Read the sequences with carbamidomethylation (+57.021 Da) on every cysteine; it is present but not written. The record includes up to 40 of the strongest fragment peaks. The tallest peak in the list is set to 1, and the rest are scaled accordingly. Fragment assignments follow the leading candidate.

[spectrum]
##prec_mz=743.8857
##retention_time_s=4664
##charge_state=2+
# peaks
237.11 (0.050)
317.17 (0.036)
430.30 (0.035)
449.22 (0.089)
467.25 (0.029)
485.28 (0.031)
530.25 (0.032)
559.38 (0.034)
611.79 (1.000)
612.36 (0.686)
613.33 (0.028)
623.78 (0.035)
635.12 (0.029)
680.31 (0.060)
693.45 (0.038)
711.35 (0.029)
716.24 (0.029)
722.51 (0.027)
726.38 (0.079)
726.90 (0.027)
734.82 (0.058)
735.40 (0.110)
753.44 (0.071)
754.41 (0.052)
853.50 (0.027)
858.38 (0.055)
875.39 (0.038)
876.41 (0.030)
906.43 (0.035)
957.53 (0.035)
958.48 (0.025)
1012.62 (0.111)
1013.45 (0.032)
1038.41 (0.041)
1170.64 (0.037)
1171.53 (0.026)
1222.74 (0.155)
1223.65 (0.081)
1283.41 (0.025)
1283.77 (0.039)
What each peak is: {"611.79": "y11^2+", "1222.74": "y11", "1012.62": "y9", "1223.65": "y11 M+1", "753.44": "y7", "237.11": "a2", "1283.77": "b11", "693.45": "y12^2+", "1170.64": "b10", "317.17": "y3", "430.30": "y4", "559.38": "y5", "1013.45": "y9 M+1", "1171.53": "b10 M+1"}
Sequence: TYPLCVGHEILGK [99%]
Chemical formula: C67H107N17O19S
Theoretical neutral mass: 1485.7650 Da
Bonds covered: 8 of 12
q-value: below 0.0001
Source protein: Enoyl reductase (ER) domain-containing protein (AB1Y20_020016, A0AB34JWU6)
Residues: 58-70
Species: Prymnesium parvum
Precursor neutral mass: 1485.757 Da
Order not fixed by the main ion series: P3-L4, C5-V6, G7-H8, G12-K13

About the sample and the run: Species of origin: Prymnesium parvum. Recorded for this sample: strain: 12B1; material: lyophilized cell pellet; extract: tryptic peptides (urea/SDS lysate). The peptides result from digestion with trypsin. Note that the data were acquired on Orbitrap Fusion with CID fragmentation. Fragments were measured at unit resolution, so match them within 0.5 m/z.